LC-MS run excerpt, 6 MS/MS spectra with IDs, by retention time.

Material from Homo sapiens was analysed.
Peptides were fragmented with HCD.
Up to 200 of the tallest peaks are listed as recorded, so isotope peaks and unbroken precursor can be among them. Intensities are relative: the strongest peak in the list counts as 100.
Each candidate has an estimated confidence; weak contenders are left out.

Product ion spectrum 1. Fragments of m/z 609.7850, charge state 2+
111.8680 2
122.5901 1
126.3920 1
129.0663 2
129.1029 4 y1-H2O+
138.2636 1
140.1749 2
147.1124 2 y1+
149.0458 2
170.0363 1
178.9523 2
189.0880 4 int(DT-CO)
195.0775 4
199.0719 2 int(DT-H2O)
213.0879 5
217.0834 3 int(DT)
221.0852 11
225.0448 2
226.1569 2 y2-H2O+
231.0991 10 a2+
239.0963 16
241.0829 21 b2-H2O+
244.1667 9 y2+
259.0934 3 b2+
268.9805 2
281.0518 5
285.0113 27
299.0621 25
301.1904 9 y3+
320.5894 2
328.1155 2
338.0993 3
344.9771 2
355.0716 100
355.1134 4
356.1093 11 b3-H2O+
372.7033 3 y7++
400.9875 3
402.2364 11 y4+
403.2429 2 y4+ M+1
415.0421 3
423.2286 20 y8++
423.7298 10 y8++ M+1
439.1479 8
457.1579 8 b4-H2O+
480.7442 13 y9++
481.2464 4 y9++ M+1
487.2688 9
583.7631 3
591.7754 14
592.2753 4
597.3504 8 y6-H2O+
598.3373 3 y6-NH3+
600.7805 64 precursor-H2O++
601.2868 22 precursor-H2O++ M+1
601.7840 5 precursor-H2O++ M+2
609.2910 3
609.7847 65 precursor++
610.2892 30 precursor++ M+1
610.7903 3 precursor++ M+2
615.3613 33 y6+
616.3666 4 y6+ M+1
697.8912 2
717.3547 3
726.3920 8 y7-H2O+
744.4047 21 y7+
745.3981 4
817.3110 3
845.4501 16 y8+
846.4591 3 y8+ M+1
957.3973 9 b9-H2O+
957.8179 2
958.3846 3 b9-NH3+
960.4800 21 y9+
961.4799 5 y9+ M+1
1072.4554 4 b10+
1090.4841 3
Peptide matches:
1. EEDTEGRTGPK (prob. 99%)
PTMs: none
From protein: Opioid growth factor receptor (OGFR, Q9NZT2)
Location: 501-511
Protein's organism: Homo sapiens

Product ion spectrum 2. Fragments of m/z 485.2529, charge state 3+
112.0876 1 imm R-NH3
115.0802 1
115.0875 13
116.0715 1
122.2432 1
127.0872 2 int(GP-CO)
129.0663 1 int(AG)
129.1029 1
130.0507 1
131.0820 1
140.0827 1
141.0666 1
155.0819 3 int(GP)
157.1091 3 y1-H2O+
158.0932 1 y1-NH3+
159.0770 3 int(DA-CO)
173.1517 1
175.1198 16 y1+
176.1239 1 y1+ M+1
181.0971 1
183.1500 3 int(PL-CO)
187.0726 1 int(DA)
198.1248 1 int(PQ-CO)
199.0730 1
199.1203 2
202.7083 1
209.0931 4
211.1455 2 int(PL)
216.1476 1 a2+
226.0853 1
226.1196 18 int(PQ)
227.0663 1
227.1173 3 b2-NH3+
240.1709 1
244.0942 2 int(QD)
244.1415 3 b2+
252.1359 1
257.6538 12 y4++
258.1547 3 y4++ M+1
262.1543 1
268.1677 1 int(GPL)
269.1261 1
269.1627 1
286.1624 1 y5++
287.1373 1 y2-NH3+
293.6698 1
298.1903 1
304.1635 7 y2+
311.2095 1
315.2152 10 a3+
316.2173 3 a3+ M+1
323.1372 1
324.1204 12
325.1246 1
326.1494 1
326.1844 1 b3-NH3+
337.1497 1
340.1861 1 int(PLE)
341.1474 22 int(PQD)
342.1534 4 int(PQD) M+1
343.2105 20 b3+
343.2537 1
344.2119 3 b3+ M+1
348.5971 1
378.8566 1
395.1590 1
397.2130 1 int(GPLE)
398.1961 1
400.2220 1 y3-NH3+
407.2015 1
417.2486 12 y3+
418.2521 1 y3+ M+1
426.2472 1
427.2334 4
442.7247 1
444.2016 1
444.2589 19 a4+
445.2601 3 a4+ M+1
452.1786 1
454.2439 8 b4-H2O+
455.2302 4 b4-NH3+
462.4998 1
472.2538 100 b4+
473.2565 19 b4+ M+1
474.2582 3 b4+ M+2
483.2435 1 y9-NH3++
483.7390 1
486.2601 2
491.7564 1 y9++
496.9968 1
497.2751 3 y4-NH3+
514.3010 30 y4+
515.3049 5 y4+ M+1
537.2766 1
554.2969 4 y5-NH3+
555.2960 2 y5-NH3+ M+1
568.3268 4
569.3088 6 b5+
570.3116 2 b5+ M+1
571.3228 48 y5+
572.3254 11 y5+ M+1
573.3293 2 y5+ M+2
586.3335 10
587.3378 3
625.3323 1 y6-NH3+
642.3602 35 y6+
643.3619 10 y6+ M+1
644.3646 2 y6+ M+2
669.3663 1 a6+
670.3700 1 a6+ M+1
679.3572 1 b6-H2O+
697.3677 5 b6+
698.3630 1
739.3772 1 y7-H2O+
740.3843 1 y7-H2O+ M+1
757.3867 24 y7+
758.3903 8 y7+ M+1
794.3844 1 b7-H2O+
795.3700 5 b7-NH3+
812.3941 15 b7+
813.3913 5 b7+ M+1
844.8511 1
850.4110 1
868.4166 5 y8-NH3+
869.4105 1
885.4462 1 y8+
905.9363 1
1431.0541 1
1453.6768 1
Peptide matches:
1. RSVEPQDAGPLER (prob. 99%)
PTMs: none
From protein: Opioid growth factor receptor (OGFR, Q9NZT2)
Location: 348-360
Protein's organism: Homo sapiens

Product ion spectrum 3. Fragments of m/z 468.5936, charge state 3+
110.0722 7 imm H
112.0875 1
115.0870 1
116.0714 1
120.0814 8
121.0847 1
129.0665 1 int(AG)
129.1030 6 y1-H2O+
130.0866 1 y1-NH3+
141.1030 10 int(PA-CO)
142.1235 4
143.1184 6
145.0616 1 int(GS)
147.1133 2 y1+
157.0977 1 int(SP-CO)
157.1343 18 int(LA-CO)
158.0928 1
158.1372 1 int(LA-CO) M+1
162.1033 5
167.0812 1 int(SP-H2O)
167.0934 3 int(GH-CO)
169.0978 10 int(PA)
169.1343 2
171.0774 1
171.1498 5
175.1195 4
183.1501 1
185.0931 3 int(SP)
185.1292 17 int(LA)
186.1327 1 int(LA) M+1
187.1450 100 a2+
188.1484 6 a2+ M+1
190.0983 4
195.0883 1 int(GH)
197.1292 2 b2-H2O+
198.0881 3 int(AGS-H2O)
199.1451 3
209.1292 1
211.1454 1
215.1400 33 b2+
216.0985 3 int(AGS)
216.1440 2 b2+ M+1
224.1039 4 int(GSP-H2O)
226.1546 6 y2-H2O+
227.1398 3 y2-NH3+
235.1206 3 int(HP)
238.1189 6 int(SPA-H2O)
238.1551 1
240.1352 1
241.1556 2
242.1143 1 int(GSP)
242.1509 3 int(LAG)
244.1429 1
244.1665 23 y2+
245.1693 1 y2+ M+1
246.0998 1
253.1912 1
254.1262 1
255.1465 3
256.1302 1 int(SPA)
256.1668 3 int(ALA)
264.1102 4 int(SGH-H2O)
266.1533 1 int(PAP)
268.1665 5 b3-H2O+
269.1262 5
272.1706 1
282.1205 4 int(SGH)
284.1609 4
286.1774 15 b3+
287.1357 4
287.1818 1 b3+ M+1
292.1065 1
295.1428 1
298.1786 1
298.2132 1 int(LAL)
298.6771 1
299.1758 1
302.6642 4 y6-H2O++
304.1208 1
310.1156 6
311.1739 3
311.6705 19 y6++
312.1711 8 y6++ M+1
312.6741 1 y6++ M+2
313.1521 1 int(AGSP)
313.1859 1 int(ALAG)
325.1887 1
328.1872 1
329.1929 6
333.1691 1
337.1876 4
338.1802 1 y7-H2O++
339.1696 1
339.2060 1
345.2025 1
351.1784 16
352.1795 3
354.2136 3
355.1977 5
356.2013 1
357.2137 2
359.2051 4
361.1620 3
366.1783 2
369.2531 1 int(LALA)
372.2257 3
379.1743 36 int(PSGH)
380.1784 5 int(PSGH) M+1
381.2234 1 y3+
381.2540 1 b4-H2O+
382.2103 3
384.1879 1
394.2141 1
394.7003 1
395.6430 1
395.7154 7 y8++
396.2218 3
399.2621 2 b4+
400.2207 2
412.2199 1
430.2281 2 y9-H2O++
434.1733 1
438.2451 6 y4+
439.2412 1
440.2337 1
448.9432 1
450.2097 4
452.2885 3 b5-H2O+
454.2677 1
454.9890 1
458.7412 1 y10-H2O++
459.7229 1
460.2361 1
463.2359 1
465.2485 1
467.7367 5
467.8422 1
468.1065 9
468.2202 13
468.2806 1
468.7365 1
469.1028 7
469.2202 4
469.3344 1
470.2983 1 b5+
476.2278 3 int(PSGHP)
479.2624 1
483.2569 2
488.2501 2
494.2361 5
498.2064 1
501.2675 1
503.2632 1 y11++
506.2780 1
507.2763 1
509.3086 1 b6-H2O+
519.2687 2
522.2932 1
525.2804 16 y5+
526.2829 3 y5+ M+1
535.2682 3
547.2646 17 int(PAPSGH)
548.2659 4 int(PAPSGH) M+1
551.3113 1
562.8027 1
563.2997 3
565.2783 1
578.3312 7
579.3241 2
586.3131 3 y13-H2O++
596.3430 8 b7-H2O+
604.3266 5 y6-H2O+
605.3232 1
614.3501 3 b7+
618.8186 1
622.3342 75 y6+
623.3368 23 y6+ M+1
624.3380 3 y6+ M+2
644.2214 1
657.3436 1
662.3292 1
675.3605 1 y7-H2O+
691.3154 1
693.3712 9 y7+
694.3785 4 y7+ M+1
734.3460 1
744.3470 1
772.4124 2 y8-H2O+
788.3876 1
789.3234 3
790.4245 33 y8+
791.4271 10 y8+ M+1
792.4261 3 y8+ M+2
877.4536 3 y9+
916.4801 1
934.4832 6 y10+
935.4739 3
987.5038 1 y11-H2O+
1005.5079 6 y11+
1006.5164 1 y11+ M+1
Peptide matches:
1. TLALAGSPAPSGHPK (prob. 99%)
PTMs: none
From protein: Opioid growth factor receptor (OGFR, Q9NZT2)
Location: 478-492
Protein's organism: Homo sapiens

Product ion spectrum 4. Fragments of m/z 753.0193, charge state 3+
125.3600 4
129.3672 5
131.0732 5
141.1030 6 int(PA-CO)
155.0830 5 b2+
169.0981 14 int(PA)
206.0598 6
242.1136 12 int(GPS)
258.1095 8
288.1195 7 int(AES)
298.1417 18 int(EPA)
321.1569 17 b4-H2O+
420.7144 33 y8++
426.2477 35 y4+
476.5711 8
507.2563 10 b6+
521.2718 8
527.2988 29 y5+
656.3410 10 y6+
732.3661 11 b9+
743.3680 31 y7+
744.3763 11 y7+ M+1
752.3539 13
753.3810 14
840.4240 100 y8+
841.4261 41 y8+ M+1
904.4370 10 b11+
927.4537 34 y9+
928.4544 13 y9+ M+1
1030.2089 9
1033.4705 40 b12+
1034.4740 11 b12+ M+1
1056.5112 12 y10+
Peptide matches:
1. PGPSPAGPAGDEPAESPSETPGPR (prob. 90%)
PTMs: none
From protein: Opioid growth factor receptor (OGFR, Q9NZT2)
Location: 522-545
Protein's organism: Homo sapiens

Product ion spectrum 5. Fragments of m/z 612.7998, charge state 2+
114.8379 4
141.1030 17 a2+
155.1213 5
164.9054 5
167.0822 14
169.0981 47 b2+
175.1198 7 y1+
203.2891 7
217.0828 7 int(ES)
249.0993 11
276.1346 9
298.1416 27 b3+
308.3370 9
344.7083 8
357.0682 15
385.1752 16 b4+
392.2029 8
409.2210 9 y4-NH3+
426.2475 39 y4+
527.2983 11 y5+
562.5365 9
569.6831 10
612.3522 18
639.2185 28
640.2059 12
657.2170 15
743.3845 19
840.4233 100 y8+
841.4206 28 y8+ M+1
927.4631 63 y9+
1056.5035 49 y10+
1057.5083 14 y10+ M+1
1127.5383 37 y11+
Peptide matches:
1. PAESPSETPGPR (prob. 99%)
PTMs: none
From protein: Opioid growth factor receptor (OGFR, Q9NZT2)
Protein's organism: Homo sapiens

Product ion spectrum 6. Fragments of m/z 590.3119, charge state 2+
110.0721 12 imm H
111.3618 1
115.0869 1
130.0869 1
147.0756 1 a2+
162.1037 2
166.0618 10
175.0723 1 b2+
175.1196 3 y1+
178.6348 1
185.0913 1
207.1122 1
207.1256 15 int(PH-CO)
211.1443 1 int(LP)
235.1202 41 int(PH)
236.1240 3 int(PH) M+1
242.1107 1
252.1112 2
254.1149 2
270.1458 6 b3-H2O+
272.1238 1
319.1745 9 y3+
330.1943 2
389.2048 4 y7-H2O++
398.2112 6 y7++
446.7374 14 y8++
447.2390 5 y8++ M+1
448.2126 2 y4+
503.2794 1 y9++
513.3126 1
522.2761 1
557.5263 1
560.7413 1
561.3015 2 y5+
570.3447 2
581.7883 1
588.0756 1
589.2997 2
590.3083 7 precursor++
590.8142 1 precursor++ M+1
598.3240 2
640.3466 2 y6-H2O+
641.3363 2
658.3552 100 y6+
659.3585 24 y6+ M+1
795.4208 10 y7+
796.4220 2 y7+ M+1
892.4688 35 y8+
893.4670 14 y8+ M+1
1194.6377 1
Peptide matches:
1. SSLPHPLEGSR (prob. 99%)
PTMs: none
From protein: Opioid growth factor receptor (OGFR, Q9NZT2)
Location: 298-308
Protein's organism: Homo sapiens